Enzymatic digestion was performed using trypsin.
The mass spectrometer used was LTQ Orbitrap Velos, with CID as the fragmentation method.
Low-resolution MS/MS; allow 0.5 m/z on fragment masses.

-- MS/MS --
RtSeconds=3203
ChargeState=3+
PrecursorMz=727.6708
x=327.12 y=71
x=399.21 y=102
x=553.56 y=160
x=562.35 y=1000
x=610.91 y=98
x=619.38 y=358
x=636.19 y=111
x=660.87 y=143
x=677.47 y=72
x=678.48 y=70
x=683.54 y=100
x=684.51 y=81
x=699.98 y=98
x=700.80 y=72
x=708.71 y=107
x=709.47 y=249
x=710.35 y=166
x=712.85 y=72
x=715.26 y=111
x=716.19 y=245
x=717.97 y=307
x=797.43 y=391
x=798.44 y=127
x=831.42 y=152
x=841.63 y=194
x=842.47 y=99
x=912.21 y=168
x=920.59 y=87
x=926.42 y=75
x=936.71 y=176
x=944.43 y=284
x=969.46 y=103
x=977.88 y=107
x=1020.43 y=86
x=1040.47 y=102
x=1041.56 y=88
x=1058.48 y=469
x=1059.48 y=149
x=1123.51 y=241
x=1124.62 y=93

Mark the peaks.
399.21 -> b4 | 562.35 -> y9^2 | 619.38 -> y10^2 | 797.43 -> y6 | 798.44 -> y6 M+1 | 831.42 -> b8 | 841.63 -> y14^2 | 920.59 -> y16^2 | 926.42 -> b9-H2O | 936.71 -> b17^2 | 944.43 -> b9 | 977.88 -> y17^2 | 1040.47 -> b10-H2O | 1058.48 -> b10 | 1059.48 -> b10 M+1 | 1123.51 -> y9 | 1124.62 -> y9 M+1

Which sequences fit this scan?
LIDGTSDEINPNDPENFYK
Conf.: 0.99
Other contenders: none

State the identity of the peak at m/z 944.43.
Assignment for m/z 944.43: b9, i.e. the first 9 residues (LIDGTSDEI), charge 1+.

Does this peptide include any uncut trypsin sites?
It has none.